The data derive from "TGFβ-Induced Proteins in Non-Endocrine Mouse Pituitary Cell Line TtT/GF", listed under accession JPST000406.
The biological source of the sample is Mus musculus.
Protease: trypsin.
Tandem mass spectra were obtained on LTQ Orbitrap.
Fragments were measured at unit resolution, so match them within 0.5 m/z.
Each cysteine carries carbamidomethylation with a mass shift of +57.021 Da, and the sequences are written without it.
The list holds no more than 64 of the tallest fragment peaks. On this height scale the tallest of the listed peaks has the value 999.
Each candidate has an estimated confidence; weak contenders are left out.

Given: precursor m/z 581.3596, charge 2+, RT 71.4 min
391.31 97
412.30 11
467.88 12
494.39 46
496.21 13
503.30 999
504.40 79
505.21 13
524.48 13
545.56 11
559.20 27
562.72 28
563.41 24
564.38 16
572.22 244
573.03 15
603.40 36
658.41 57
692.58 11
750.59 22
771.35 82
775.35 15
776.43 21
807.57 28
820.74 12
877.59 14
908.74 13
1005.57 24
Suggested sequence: GVPTGFVLPIR(+6.02)
Confidence in the match: very strong, 99%
Calculated monoisotopic mass: 1160.7013 Da
Precursor error: +2.9 ppm
Share of listed intensity explained: 84%
Bond coverage: 6 of 10
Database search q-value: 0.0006
From protein: C-1-tetrahydrofolate synthase, cytoplasmic (Mthfd1, Q922D8)
Order not shown by the fragments: G1-V2, P3-T4, P9-R11
Peaks accounted for:
ion	m/z
y3	391.31
y5	603.40
y6	750.59
y7	807.57
y9	1005.57
y9++	503.30
b5	412.30
b6	559.20
b7	658.41
b8	771.35
y9-H2O++	494.39
parent-H2O++	572.22